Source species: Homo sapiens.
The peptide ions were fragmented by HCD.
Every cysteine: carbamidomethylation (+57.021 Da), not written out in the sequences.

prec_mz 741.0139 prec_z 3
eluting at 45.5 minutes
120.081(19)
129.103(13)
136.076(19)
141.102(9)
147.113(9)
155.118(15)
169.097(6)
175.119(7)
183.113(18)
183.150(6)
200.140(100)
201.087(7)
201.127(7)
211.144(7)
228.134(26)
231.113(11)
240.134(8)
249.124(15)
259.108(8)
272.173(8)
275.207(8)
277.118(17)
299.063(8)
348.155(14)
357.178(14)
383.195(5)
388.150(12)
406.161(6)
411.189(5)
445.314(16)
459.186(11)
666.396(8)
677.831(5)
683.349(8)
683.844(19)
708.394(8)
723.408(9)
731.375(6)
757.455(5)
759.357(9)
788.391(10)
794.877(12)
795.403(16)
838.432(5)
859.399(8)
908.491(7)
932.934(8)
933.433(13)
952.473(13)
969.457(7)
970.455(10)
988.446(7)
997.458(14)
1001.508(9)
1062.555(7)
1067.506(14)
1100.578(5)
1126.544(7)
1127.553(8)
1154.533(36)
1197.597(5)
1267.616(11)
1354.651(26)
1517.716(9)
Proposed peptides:
- NIEFEAYSLSDNDYDGIKK	0.99
Mods: none
Chemical formula: C98H145N23O36
Monoisotopic mass: 2220.0223 Da
Precursor error: -1.1 ppm
Cleavages seen: 15 of 18
From protein: BRCA2 and CDKN1A-interacting protein (BCCIP, Q9P287)
Location: 58-76
Neutral mass: 2220.020 Da
Stretches of unproven order: N1-I2, Y14-D15, G16-I17
Fragment matches: [(120.081, "imm. F"), (129.103, "y1-18"), (136.076, "imm. Y"), (147.113, "y1"), (200.140, "a2"), (201.087, "int. EA"), (228.134, "b2"), (249.124, "int. EF-28"), (259.108, "int. EF-18"), (275.207, "y2"), (277.118, "int. EF"), (348.155, "int. FEA"), (357.178, "b3"), (388.150, "int. EFE-18"), (406.161, "int. EFE"), (445.314, "y4"), (677.831, "y12(2+)"), (723.408, "y6"), (759.357, "y13(2+)"), (794.877, "y14(2+)"), (838.432, "y7"), (859.399, "y15(2+)"), (932.934, "y16(2+)"), (933.433, "y16(2+) iso1"), (952.473, "y8"), (988.446, "y17-18(2+)"), (997.458, "y17(2+)"), (1067.506, "b9"), (1126.544, "a10"), (1127.553, "a10 iso1"), (1154.533, "b10"), (1267.616, "y11"), (1354.651, "y12"), (1517.716, "y13")]